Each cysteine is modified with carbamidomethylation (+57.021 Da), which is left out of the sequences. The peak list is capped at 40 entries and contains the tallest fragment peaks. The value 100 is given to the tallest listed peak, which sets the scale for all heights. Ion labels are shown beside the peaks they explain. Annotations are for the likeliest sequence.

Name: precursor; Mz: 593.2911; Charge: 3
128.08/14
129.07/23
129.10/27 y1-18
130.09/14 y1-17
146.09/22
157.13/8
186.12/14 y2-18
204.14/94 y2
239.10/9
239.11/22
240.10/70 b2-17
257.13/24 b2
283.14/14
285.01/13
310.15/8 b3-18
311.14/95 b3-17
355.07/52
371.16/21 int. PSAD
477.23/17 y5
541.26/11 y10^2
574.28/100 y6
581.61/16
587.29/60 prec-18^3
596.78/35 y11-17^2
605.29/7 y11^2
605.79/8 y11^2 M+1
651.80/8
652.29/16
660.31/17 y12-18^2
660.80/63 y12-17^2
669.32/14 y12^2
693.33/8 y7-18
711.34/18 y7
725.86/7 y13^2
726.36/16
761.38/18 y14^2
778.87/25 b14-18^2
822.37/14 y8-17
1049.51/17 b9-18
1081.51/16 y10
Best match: QQALQQNQQHPSADGK - high
Mods: none | Intensity explained: 78% | Cleavages seen: 9 of 15 | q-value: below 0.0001 | Source protein: Splicing factor 3A subunit 1 (NEZAVI_LOCUS14549, A0A9P0MWV8) | Location: 377-392 | Species: Nezara viridula | Order taken from the database: N7-Q9, S12-D14, G15-K16

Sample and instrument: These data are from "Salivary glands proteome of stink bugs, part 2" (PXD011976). The biological source of the sample is Nezara viridula. Recorded for this sample: material: salivary glands; sex and stage: mature female; extract: soluble protein extract, trypsin digest. The protease used was trypsin. Spectra were acquired on Q Exactive Plus.